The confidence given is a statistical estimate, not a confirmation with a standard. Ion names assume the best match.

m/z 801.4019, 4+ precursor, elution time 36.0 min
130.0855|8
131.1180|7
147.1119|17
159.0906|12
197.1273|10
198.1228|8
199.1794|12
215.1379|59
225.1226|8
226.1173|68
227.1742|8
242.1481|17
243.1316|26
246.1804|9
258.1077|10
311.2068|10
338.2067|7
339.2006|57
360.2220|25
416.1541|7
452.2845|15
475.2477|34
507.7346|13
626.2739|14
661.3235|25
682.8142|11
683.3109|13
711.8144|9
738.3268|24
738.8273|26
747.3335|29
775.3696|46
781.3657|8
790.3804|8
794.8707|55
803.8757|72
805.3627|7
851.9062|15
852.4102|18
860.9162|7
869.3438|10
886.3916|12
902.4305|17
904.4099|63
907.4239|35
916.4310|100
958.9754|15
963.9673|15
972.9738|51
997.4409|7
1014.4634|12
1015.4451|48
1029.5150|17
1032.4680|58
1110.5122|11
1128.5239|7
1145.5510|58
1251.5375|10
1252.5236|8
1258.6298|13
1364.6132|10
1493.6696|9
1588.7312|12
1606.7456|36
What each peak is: [(147.1119, "y1"), (246.1804, "y2"), (360.2220, "y3"), (475.2477, "y4"), (661.3235, "y5"), (775.3696, "y6"), (904.4099, "y7"), (1032.4680, "y8"), (1145.5510, "y9"), (1258.6298, "y10"), (243.1316, "b2"), (711.8144, "b13^2"), (1493.6696, "b14"), (747.3335, "b14^2"), (1606.7456, "b15"), (803.8757, "b15^2"), (916.4310, "b17^2"), (972.9738, "b18^2"), (1029.5150, "b19^2"), (130.0855, "y1-NH3"), (886.3916, "y7-H2O"), (1014.4634, "y8-H2O"), (1015.4451, "y8-NH3"), (507.7346, "y8-H2O^2"), (1128.5239, "y9-NH3"), (225.1226, "b2-H2O"), (338.2067, "b3-H2O"), (738.3268, "b14-H2O^2"), (1588.7312, "b15-H2O"), (794.8707, "b15-H2O^2"), (907.4239, "b17-H2O^2"), (963.9673, "b18-H2O^2"), (215.1379, "a2"), (198.1228, "PQ-CO internal"), (199.1794, "IL-CO internal"), (226.1173, "PQ internal"), (227.1742, "IL internal"), (242.1481, "QL internal"), (258.1077, "QE internal"), (339.2006, "LPQ internal"), (416.1541, "NWD internal"), (452.2845, "LPQL internal"), (159.0906, "imm W"), (738.8273, "b14-H2O^2+i")]
Sequences that fit:
#1 EILSDMETHGAHTALPQLLLQENWDNVK (near certain)
PTMs: none
Theoretical neutral mass: 3201.5765 Da
Precursor error: +0.6 ppm
Explained intensity: 85%
Bond coverage: 15 of 27
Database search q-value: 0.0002
From protein: Pappalysin-1 (PAPPA, Q13219)
Species: Homo sapiens
Order taken from the database: E1-I2, L3-T13, P16-Q17

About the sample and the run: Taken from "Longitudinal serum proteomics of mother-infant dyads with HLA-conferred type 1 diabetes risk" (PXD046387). Sample species: Homo sapiens. The peptides come from proteins digested with trypsin. MS instrument: Q Exactive HF | fragmentation: HCD.